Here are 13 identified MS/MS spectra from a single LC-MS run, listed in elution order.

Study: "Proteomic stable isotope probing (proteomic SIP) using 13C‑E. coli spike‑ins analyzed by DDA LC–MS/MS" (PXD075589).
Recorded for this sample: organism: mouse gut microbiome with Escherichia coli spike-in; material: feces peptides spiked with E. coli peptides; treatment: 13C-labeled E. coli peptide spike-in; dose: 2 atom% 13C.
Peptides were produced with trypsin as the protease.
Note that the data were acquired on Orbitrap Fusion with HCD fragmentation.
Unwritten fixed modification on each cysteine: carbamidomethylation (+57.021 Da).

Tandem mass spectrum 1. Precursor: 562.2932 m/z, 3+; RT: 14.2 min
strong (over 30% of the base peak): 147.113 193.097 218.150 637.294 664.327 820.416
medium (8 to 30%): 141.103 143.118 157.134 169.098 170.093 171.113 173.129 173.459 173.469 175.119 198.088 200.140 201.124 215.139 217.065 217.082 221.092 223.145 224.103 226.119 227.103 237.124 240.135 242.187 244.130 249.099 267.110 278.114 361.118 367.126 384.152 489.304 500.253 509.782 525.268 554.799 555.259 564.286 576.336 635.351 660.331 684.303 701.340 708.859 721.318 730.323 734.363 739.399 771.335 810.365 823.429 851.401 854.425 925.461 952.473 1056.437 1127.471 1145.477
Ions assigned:
147.113,y1
218.150,y2
810.365,y7
637.294,y12^2+
701.340,y13^2+
171.113,b2
734.363,b14^2+
200.140,y2-H2O
201.124,y2-NH3
143.118,a2
226.119,PGA internal
Peptide matches:
  GIIKPGATHSNEFDAK	high, 90%
Modifications: none
Molecular formula: C74H117N21O24
Monoisotopic mass: 1683.8580 Da
Precursor error: -0.2 ppm

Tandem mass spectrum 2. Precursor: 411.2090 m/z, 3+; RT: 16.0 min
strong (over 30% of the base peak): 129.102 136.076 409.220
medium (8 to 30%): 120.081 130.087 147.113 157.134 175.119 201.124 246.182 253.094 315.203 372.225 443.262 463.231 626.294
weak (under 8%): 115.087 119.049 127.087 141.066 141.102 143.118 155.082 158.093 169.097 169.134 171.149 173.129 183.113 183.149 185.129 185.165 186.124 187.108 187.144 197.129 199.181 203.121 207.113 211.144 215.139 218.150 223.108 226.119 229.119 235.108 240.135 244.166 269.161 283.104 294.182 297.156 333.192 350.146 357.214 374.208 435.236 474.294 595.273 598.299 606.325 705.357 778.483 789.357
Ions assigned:
147.113,y1
218.150,y2
315.203,y3
372.225,y4
443.262,y5
606.325,y6
253.094,b2
350.146,b3
463.231,b4
626.294,b5
789.357,b6
129.102,y1-H2O
130.087,y1-NH3
201.124,y2-NH3
435.236,a4
598.299,a5
127.087,GP-CO internal
141.102,PA-CO internal
155.082,GP internal
169.097,PA internal
183.149,PI-CO internal
207.113,YA-CO internal
211.144,PI internal
226.119,AGP internal
235.108,YA internal
297.156,AGPA internal
374.208,PIY internal
136.076,immonium Y
Peptide matches:
  DHPIYYAGPAK	very high, 99%
Modifications: none
Molecular formula: C58H82N14O16
Monoisotopic mass: 1230.6033 Da
Precursor error: +1.5 ppm

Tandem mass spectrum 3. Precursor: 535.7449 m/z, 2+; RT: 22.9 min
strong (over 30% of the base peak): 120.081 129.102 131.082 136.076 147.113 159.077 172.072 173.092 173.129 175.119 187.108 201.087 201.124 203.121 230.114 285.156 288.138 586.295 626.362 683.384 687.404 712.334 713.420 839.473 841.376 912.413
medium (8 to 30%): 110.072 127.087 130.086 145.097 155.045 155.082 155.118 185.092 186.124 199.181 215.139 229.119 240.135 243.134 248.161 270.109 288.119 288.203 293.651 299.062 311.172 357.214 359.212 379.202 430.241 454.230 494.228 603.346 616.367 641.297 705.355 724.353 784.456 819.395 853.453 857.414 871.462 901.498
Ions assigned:
147.113,y1
248.161,y2
379.202,y3
494.228,y4
641.297,y5
712.334,y6
841.376,y7
912.413,y8
159.077,b2
230.114,b3
129.102,y1-H2O
130.086,y1-NH3
131.082,a2
120.081,immonium F
Peptide matches:
  SAAEAFDMTK	very high, 99%
Modifications: none
Molecular formula: C45H71N11O17S
Monoisotopic mass: 1069.4750 Da
Precursor error: +0.2 ppm

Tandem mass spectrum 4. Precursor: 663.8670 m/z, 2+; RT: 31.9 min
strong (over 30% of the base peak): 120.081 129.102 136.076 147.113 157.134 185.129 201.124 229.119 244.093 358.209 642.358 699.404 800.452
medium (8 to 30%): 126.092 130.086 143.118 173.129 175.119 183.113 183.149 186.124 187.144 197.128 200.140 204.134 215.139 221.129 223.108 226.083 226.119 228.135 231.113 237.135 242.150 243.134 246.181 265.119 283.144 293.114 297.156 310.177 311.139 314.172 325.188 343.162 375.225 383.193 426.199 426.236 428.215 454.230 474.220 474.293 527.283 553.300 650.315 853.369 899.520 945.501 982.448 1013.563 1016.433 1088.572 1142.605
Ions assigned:
147.113,y1
246.181,y2
375.225,y3
474.293,y4
699.404,y6
800.452,y7
899.520,y8
1013.563,y9
1142.605,y10
185.129,b2
314.172,b3
428.215,b4
527.283,b5
129.102,y1-H2O
130.086,y1-NH3
157.134,a2
325.188,PQV internal
343.162,ENV internal
426.236,VTPQ internal
454.230,PQVE internal
553.300,PQVEV internal
Peptide matches:
  ALENVTPQVEVK	very high, 99%
Modifications: none
Molecular formula: C58H99N15O20
Monoisotopic mass: 1325.7191 Da
Precursor error: +0.3 ppm

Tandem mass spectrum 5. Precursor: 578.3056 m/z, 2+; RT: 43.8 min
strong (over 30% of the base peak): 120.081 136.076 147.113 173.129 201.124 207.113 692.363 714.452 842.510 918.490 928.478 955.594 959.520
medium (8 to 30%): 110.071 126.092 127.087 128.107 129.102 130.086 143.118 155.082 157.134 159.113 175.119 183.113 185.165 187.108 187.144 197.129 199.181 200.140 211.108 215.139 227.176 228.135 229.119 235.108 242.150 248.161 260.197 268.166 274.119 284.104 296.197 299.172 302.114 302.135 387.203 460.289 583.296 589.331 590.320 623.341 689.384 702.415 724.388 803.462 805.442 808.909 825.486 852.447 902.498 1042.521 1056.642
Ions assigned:
147.113,y1
248.161,y2
623.341,y5
724.388,y6
928.478,y8
1042.521,y9
228.135,b2
129.102,y1-H2O
130.086,y1-NH3
211.108,b2-NH3
200.140,a2
120.081,immonium F
Peptide matches:
  INGFTFVETK	very high, 99%
Modifications: none
Molecular formula: C54H82N12O16
Monoisotopic mass: 1154.5972 Da
Precursor error: -0.5 ppm
Probably co-isolated: VTIQNLQVLK [z=2] - b2 201.124, y2 260.197, y6 714.452, y7 842.510, y8 955.594, y9 1056.642

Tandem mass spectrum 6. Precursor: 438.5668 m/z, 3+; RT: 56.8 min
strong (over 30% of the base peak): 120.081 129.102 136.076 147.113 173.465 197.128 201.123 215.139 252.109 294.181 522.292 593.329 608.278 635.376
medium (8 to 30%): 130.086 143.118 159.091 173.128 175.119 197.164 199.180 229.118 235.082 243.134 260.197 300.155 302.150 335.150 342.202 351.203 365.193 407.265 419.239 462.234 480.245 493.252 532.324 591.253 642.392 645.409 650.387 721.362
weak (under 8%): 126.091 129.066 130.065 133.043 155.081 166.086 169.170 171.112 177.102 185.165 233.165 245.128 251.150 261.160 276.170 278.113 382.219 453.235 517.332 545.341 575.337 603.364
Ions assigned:
147.113,y1
294.181,y2
351.203,y3
480.245,y4
593.329,y5
252.109,b2
365.193,b3
493.252,b4
608.278,b5
721.362,b6
129.102,y1-H2O
130.086,y1-NH3
276.170,y2-H2O
462.234,y4-H2O
235.082,b2-NH3
591.253,b5-NH3
300.155,LEG internal
342.202,DIL internal
120.081,immonium F
Peptide matches:
  NHLQDILEGFK	very high, 99%
Modifications: none
Molecular formula: C59H92N16O18
Monoisotopic mass: 1312.6776 Da
Precursor error: +0.8 ppm

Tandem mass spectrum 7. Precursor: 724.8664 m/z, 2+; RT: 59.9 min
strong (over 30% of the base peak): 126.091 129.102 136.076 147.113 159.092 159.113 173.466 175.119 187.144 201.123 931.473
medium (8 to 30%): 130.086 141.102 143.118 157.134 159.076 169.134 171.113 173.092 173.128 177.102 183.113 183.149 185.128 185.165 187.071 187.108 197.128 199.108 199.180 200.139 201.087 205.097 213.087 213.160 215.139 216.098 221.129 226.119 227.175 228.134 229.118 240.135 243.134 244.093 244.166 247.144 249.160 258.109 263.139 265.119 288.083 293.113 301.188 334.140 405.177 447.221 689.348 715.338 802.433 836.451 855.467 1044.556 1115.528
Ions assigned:
147.113,y1
447.221,y4
689.348,y6
802.433,y7
931.473,y8
1044.556,y9
205.097,b2
334.140,b3
405.177,b4
129.102,y1-H2O
130.086,y1-NH3
855.467,b8-H2O
177.102,a2
Peptide matches:
  FGEAIELLEQGDK	very high, 99%
Modifications: none
Molecular formula: C64H101N15O23
Monoisotopic mass: 1447.7195 Da
Precursor error: -0.8 ppm

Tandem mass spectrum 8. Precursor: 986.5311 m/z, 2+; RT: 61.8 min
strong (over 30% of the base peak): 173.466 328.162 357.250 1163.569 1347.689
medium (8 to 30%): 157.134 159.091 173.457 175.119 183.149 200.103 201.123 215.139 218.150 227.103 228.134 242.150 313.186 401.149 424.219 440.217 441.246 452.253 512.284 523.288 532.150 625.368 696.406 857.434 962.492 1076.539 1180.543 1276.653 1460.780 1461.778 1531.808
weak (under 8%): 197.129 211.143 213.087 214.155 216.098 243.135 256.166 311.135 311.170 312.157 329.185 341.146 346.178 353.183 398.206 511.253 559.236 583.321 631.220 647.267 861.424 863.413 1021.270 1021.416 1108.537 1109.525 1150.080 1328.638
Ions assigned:
218.150,y2
452.253,y4
523.288,y5
962.492,y9
1076.539,y10
1163.569,y11
1276.653,y12
1347.689,y13
1460.780,y14
1531.808,y15
200.103,b2
328.162,b3
441.246,b4
512.284,b5
625.368,b6
696.406,b7
201.123,y2-NH3
311.135,b3-NH3
424.219,b4-NH3
214.155,QI-CO internal
227.103,PE internal
242.150,QI internal
256.166,AIA internal
313.186,QIA internal
341.146,NPE internal
440.217,PENV internal
511.253,PENVA internal
1461.778,y14 isotope
Peptide matches:
  AQQIAIALSNPENVASFAK	very high, 99%
Modifications: none
Molecular formula: C87H142N24O28
Monoisotopic mass: 1971.0425 Da
Precursor error: +2.6 ppm

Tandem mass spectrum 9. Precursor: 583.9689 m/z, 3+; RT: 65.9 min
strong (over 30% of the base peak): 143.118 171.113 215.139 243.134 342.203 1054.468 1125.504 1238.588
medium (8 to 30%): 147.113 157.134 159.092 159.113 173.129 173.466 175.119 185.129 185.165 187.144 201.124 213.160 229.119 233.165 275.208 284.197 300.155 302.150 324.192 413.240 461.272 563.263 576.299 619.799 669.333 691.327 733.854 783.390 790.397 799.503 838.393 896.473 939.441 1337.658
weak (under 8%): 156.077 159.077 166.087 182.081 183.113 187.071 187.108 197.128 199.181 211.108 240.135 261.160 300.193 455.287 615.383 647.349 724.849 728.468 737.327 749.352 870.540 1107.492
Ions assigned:
147.113,y1
275.208,y2
461.272,y4
576.299,y5
691.327,y6
838.393,y7
939.441,y8
1054.468,y9
1125.504,y10
563.263,y10^2+
1238.588,y11
619.799,y11^2+
1337.658,y12
669.333,y12^2+
733.854,y13^2+
790.397,y14^2+
171.113,b2
284.197,b3
413.240,b4
187.108,y3-NH3^2+
1107.492,y10-H2O
724.849,y13-H2O^2+
143.118,a2
157.134,LA-CO internal
159.077,AD-CO internal
185.129,LA internal
185.165,VL-CO internal
187.071,AD internal
201.124,EV-CO internal
211.108,EV-H2O internal
213.160,VL internal
215.139,LE-CO internal
229.119,EV internal
243.134,LE internal
300.155,LAD internal
324.192,VLE-H2O internal
342.203,VLE internal
455.287,LEVL internal
Peptide matches:
  AVLEVLADTFDDADKK	very high, 99%
Modifications: none
Molecular formula: C77H124N18O28
Monoisotopic mass: 1748.8832 Da
Precursor error: +0.9 ppm

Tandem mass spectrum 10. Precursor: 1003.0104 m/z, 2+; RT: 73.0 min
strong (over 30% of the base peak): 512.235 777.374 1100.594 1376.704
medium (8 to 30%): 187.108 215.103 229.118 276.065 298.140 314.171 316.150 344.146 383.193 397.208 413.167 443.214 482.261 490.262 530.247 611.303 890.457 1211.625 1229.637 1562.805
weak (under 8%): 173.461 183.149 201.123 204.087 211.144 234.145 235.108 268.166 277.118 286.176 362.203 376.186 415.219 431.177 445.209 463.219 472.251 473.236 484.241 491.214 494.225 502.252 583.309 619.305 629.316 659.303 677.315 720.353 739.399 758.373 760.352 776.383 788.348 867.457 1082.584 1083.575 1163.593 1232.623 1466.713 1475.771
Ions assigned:
234.145,y2
362.203,y3
490.262,y4
619.305,y5
720.353,y6
777.374,y7
890.457,y8
1100.594,y10
1229.637,y11
1376.704,y12
1475.771,y13
1562.805,y14
215.103,b2
314.171,b3
443.214,b4
530.247,b5
629.316,b6
776.383,b7
472.251,y4-H2O
473.236,y4-NH3
760.352,y7-NH3
1082.584,y10-H2O
1083.575,y10-NH3
1211.625,y11-H2O
512.235,b5-H2O
611.303,b6-H2O
758.373,b7-H2O
187.108,a2
286.176,a3
415.219,a4
502.252,a5
183.149,PI-CO internal
201.123,VE-CO internal
211.144,PI internal
229.118,VE internal
277.118,FE internal
298.140,VES-H2O internal
316.150,VES internal
344.146,DVE internal
376.186,VFE internal
431.177,DVES internal
463.219,ESVF internal
Peptide matches:
  VDVESVFEPIIGTEQQSK	very high, 99%
Modifications: none
Molecular formula: C88H141N21O32
Monoisotopic mass: 2004.0052 Da
Precursor error: +0.5 ppm

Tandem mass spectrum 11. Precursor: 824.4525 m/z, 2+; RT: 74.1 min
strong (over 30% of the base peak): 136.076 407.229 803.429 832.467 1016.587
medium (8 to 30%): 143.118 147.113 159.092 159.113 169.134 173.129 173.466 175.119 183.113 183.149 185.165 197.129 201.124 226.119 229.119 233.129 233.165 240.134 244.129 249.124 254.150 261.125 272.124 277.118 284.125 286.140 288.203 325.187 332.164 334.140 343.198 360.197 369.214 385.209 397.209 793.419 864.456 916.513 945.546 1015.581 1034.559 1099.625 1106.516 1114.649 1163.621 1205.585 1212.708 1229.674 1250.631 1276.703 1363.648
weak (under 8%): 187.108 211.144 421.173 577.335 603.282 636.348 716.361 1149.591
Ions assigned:
147.113,y1
407.229,y3
577.335,y5
803.429,y7
916.513,y8
1015.581,y9
1114.649,y10
1229.674,y11
201.124,b2
183.113,b2-H2O
254.150,b3-H2O
173.129,a2
284.125,PEG internal
334.140,AFD internal
397.209,LPEG internal
421.173,SAFD internal
136.076,immonium Y
Peptide matches:
  ISAFDVVLPEGIPYK	very high, 99%
Modifications: none
Molecular formula: C79H122N16O22
Monoisotopic mass: 1646.8920 Da
Precursor error: -0.9 ppm

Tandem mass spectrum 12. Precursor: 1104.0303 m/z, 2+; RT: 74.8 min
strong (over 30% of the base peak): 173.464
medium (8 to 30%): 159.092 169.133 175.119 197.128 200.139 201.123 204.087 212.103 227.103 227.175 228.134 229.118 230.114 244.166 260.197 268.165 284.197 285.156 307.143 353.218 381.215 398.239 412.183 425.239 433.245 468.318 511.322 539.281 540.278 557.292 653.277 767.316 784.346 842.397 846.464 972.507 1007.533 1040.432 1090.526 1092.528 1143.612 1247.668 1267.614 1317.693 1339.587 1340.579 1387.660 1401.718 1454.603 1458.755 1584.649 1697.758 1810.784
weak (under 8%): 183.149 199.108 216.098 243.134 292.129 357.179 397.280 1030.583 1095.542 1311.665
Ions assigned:
307.143,y2
653.277,y5
767.316,y6
1040.432,y8
1339.587,y11
1454.603,y12
1810.784,y15
284.197,b3
397.280,b4
511.322,b5
1340.579,y11 isotope
Peptide matches:
  GLIINLEDGEICLNSMQCK	high, 90%
Modifications: only the fixed ones
Molecular formula: C91H155N25O32S3
Monoisotopic mass: 2206.0432 Da
Precursor error: +1.3 ppm

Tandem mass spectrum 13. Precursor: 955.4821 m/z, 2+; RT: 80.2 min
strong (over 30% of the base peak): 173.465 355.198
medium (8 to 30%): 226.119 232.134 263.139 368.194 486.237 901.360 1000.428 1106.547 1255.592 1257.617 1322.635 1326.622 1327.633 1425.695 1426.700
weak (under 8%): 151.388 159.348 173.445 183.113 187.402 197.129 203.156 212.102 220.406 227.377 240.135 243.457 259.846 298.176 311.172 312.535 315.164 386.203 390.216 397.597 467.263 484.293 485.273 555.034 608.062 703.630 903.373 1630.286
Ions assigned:
901.360,y7
1000.428,y8
1255.592,y11
1326.622,y12
1425.695,y13
315.164,b4
386.203,b5
485.273,b6
226.119,b3-H2O
368.194,b5-H2O
467.263,b6-H2O
1327.633,y12 isotope
1426.700,y13 isotope
Peptide matches:
  GSVAAVVAAALVSYEEMDK	high, 90%
Modifications: none
Molecular formula: C83H136N20O29S
Monoisotopic mass: 1908.9503 Da
Precursor error: -0.3 ppm